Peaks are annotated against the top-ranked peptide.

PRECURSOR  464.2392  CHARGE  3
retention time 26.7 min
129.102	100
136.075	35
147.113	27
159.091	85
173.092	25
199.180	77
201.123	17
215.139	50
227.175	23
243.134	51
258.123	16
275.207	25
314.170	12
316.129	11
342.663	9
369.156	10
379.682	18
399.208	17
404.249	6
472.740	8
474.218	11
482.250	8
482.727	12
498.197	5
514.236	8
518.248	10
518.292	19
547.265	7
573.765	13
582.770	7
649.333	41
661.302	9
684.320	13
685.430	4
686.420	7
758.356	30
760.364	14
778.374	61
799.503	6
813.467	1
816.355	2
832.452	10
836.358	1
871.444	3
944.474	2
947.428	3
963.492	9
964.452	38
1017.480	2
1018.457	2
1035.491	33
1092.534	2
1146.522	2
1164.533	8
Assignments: 129.10 y1-H2O; 147.11 y1; 159.09 imm(W); 199.18 a2; 215.14 LE-CO internal; 227.18 b2; 243.13 LE internal; 258.12 AW internal; 275.21 y2; 314.17 LEA internal; 316.13 WE internal; 404.25 y3; 474.22 y7-NH3 2+; 482.73 y7 2+; 518.25 y8 2+; 518.29 y4; 573.77 y9-H2O 2+; 582.77 y9 2+; 649.33 y5; 760.36 y6-H2O; 778.37 y6; 947.43 y7-NH3; 964.45 y7; 1017.48 y8-H2O; 1018.46 y8-NH3; 1035.49 y8; 1146.52 y9-H2O; 1164.53 y9
Leading candidate: ILEAWEMNEKK, probability 99%
PTMs: none
Formula: C62H99N15O19S
Calculated monoisotopic mass: 1389.6962 Da
Mass error: -0.3 ppm
Backbone bonds with an ion: 9 of 10
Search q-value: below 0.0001
Protein's organism: Homo sapiens

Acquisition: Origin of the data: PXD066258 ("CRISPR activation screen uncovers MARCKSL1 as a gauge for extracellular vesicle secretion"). The sample under study is from Homo sapiens. The peptides result from digestion with trypsin. Acquired with HCD fragmentation.